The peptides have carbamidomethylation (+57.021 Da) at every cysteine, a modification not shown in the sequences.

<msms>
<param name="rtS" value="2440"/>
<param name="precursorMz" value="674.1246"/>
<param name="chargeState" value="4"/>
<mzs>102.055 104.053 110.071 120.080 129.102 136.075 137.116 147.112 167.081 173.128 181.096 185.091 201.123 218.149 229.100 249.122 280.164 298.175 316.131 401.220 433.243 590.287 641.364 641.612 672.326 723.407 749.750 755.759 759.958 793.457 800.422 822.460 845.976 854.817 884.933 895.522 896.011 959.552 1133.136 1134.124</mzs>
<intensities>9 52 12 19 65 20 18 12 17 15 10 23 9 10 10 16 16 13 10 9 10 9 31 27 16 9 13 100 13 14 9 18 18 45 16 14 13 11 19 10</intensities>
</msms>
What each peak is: 147.112 [y1] | 218.149 [y2] | 759.958 [y14^2] | 845.976 [y16^2] | 895.522 [y17^2] | 959.552 [y18^2] | 723.407 [y20^3] | 1133.136 [y21^2] | 755.759 [y21^3] | 793.457 [y22^3] | 822.460 [y23^3] | 854.817 [y24^3] | 641.364 [y24^4] | 229.100 [b2] | 316.131 [b3] | 129.102 [y1-H2O] | 201.123 [y2-NH3] | 167.081 [int. PS-H2O] | 185.091 [int. PS] | 280.164 [int. PSL-H2O] | 298.175 [int. PSL] | 104.053 [imm(M)] | 136.075 [imm(Y)] | 641.612 [y24^4 isotope]
Proposed sequence: MPSLPSYKVGDKIATRKAYGQALAK, probability 0.90
PTMs: none
Matched intensity: 74%
Cleavages seen: 11 of 24
Protein: Transketolase (TKT, P29401)
Residues whose order the peaks leave open: S6-Y7, G10-D11, K12-L23

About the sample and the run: The analysed material came from Homo sapiens. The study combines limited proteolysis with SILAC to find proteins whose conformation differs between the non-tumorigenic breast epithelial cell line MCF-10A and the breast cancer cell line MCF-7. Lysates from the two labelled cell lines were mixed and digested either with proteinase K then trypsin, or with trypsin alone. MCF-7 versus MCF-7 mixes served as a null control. Sample details: material: cell lysate; method: SILAC, Q Exactive; silac pair: MCF-10A vs MCF-7. Proteolysis: trypsin. Fragmentation = HCD.